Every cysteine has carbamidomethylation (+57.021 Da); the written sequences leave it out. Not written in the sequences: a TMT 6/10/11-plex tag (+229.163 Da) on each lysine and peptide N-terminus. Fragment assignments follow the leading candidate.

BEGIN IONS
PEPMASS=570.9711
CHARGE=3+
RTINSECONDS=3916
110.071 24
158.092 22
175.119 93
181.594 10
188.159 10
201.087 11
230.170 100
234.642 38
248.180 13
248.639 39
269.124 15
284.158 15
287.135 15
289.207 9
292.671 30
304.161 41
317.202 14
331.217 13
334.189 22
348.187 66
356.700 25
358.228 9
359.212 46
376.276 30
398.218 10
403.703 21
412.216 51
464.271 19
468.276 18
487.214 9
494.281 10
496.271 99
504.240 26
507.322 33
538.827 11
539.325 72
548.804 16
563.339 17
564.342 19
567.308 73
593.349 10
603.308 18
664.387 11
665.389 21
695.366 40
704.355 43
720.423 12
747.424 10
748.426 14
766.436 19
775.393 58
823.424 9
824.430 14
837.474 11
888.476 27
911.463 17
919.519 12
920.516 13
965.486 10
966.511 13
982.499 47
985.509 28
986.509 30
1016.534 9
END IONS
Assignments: y1 +R (175.119), y2 +E (304.161), y4 +AE (504.240), y5 +V (603.308), y6 +T (704.355), y7 +A (775.393), y8 +L (888.476), y9 +Q (1016.534), b1 +E (359.212), b2 +H (496.271), b2²⁺ (248.639), b3 +A (567.308), b3²⁺ (284.158), b4 +Q (695.366), b4²⁺ (348.187), b5 +Q (823.424), b5²⁺ (412.216), y1-NH3 (158.092), y2-NH3 (287.135), y4-NH3 (487.214), b5-NH3²⁺ (403.703), a1 (331.217), a2 (468.276), int. AE (201.087), immonium H (110.071), tag ion (230.170)
Putative peptide: EHAQQLATVAEER, 99%
Modified residues: only the fixed ones; Theoretical neutral mass: 1709.8900 Da; Mass error: +0.9 ppm; Share of listed intensity explained: 58%; From protein: Nuclear mitotic apparatus protein 1 (NUMA1, A0A8D1JMW0); Residues: 579-591; Organism: Sus scrofa; Observed mass: 1709.891 Da

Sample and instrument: This one is from Sus scrofa domesticus. The study compares lung proteomes of control pigs and pigs that breathed hydrogen sulfide, using this as a test case for MS2, SPS-MS3 and real-time-search MS3 acquisition of TMT-labelled peptides. All conditions are pooled in one TMT 11-plex, so each run holds a mix of control and H2S samples and differs only in acquisition method. Recorded for this sample: material: lung tissue; tmt mix: control and hydrogen sulfide inhalation lung samples; fraction: fraction 4. Protein cleavage by trypsin. Instrument: Orbitrap Fusion Lumos, HCD.